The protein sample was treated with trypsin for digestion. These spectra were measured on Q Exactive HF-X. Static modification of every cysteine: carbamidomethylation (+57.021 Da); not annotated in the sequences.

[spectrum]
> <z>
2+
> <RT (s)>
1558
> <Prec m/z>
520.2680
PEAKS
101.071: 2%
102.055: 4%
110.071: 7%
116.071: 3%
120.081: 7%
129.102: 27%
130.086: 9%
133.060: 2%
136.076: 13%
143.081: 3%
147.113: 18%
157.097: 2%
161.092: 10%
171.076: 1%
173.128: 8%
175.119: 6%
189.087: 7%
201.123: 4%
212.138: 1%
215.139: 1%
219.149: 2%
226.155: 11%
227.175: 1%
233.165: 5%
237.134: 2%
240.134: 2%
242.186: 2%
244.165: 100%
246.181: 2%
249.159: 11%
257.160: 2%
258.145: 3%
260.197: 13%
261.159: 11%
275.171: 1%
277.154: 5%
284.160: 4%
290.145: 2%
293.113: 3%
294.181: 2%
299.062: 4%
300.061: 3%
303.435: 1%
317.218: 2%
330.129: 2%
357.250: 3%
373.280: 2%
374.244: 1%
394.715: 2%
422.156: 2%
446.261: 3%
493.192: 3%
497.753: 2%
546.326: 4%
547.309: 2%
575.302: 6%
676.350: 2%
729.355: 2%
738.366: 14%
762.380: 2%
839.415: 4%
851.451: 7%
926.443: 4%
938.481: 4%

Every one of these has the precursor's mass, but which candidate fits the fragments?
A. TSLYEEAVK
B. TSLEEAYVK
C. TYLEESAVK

Choice A (TSLYEEAVK).

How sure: 99%
Annotation: 102.055 (imm E); 129.102 (y1-H2O); 130.086 (y1-NH3); 136.076 (imm Y); 147.113 (y1); 161.092 (a2); 171.076 (b2-H2O); 189.087 (b2); 246.181 (y2); 284.160 (b3-H2O); 317.218 (y3); 330.129 (int EEA); 422.156 (int YEE); 446.261 (y4); 493.192 (int YEEA); 575.302 (y5); 738.366 (y6); 851.451 (y7); 938.481 (y8)